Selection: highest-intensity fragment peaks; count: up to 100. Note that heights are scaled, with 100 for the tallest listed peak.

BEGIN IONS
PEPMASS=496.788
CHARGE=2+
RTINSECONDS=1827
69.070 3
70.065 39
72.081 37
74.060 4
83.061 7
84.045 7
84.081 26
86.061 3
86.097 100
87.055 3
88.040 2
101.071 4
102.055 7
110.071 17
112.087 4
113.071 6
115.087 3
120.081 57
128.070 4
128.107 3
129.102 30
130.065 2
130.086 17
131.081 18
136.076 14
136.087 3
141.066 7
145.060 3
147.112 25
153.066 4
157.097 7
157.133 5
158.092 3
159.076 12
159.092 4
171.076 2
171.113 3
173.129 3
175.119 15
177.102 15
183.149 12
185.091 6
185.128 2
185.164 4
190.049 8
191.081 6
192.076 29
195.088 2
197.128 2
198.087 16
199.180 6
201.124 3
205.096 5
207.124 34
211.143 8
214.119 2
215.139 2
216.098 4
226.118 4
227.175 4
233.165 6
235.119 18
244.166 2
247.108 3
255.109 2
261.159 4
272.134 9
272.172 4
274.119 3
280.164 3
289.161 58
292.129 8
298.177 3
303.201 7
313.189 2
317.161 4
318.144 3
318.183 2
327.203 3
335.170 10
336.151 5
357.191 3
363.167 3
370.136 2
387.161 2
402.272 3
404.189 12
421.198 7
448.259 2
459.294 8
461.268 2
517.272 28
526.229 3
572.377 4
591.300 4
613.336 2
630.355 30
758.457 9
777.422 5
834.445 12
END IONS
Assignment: (+26)-AHWIGVGVK
Est. probability: 70%
Neutral mass: 991.561 Da
Fragment matches:
mz,ion
70.065,a1
72.081,Imm-V
84.081,Imm-K-NH3
86.097,Imm-L/I
110.071,Imm-H
129.102,y1-H2O
130.086,y1-NH3
147.112,y1
159.092,Imm-W
207.124,a2
214.119,internal-GVG
235.119,b2
303.201,y3
313.189,internal-GVGV
327.203,internal-IGVG
357.191,internal-WIG
402.272,y4
421.198,b3
448.259,y8++
459.294,y5
572.377,y6
591.300,b5
758.457,y7

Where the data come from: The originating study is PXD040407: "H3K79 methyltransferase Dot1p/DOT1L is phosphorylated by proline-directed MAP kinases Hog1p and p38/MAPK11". The sample was taken from Saccharomyces cerevisiae. Sample details: material: purified Dot1p protein (gel band). Digestion was done with trypsin. Acquired on Q Exactive HF.